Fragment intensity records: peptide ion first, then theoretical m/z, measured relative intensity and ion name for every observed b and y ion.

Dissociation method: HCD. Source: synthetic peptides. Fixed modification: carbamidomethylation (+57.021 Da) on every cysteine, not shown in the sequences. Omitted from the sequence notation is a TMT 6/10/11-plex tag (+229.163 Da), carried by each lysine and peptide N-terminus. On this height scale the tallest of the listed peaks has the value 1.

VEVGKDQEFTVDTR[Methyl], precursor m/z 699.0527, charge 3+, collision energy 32
```
189.1346=0.040 y1
290.1823=0.830 y2
329.2386=0.020 b1
458.2812=0.040 b2
486.3181=0.010 b5^2
543.8316=0.190 b6^2
557.3496=0.010 b3
605.3253=0.010 y5
607.8609=0.020 b7^2
672.3822=0.070 b8^2
745.9164=0.040 b9^2
752.3937=0.010 y6
769.9042=0.020 y11^2
796.4402=0.050 b10^2
819.4385=0.030 y12^2
845.9744=0.030 b11^2
883.9597=0.050 y13^2
903.4879=1.000 b12^2
954.0118=0.020 b13^2
1009.4949=0.030 y8
```

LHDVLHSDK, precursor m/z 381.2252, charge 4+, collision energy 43
```
240.6602=0.650 b2^2
298.1737=1.000 b3^2
343.2543=0.880 b1
347.7079=0.070 b4^2
358.2004=0.080 y4^2
376.2757=0.660 y1
480.3132=0.160 b2
491.3027=0.230 y2
578.3347=0.280 y3
595.3401=0.550 b3
694.4086=0.070 b4
715.3936=0.020 y4
807.4926=0.010 b5
```

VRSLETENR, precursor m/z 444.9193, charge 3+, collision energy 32
```
175.1190=0.530 y1
286.6895=0.090 b3^2
289.1619=0.710 y2
329.2386=0.170 b1
343.2315=0.050 b4^2
407.7528=0.370 b5^2
418.2045=0.170 y3
458.2767=0.250 b6^2
519.2521=0.790 y4
522.7980=1.000 b7^2
579.8195=0.490 b8^2
648.2947=0.610 y5
761.3788=0.190 y6
814.4984=0.070 b5
848.4108=0.130 y7
915.5461=0.070 b6
1044.5887=0.040 b7
```

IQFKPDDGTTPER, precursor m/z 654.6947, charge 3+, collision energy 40
```
175.1190=0.890 y1
304.1616=0.020 y2
343.2543=0.470 b1
401.2143=0.240 y3
471.3128=0.430 b2
488.3232=0.400 b4^2
502.2620=0.070 y4
594.3631=0.270 b6^2
603.3097=0.020 y5
618.3813=0.160 b3
651.8765=0.330 b7^2
660.3311=1.000 y6
672.8515=0.050 y10^2
680.3873=0.100 b8^2
730.9111=0.080 b9^2
775.3581=0.370 y7
781.4349=0.040 b10^2
810.4150=0.070 y12^2
890.3850=0.040 y8
894.4826=0.050 b12^2
975.6392=0.020 b4
987.4378=0.280 y9
1344.6957=0.010 y10
1491.7640=0.010 y11
```